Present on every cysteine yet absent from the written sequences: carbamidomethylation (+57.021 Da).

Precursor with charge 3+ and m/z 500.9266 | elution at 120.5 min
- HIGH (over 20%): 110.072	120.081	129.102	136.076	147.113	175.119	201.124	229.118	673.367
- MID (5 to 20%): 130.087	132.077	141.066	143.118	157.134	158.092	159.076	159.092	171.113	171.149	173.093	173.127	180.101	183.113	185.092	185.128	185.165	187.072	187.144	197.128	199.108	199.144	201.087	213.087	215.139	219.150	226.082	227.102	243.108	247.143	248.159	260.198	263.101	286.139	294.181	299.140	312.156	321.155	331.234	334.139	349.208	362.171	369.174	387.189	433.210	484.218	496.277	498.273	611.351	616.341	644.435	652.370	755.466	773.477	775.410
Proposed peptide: ADFVVESTGVFTTK
How sure: very high
Modifications: none
Formula: C68H105N15O23
Calculated monoisotopic mass: 1499.7508 Da
Bonds covered: 8 of 13
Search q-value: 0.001
Order taken from the database: A1-D2, V5-T8, G9-V10
Labelled peaks: [(147.113, "y1"), (248.159, "y2"), (349.208, "y3"), (496.277, "y4"), (652.370, "y6"), (187.072, "b2"), (334.139, "b3"), (433.210, "b4"), (129.102, "y1-H2O"), (130.087, "y1-NH3"), (159.076, "a2"), (362.171, "internal-DFV"), (120.081, "F immonium")]

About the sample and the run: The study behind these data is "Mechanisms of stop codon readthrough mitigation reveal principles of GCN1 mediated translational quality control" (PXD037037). Species in the dataset: Caenorhabditis elegans and Homo sapiens. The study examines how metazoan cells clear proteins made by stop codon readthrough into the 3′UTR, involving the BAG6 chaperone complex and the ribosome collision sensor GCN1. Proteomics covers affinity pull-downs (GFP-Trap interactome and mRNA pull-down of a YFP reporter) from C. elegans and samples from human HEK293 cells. Proteolytic enzyme: trypsin. Data were collected with HCD fragmentation on Q Exactive HF.